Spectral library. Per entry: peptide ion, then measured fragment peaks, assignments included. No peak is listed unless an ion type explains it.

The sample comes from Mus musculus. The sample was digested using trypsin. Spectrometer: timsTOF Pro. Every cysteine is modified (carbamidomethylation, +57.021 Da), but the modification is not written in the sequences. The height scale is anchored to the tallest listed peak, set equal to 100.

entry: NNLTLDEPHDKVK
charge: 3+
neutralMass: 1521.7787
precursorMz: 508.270
peak_mz: [330.169, 484.248, 489.311, 540.795, 626.362, 647.857, 705.407, 723.421, 834.457, 852.462, 967.491, 1062.556, 1080.586, 1181.625]
relInt: [4, 16, 10, 31, 16, 31, 5, 30, 19, 8, 35, 9, 8, 100]
ion: ["TLD internal", "y8^2", "y4", "y9^2", "y5", "y11^2", "y6-H2O", "y6", "y7-H2O", "y7", "y8", "y9-H2O", "y9", "y10"]
How sure: firm, 99%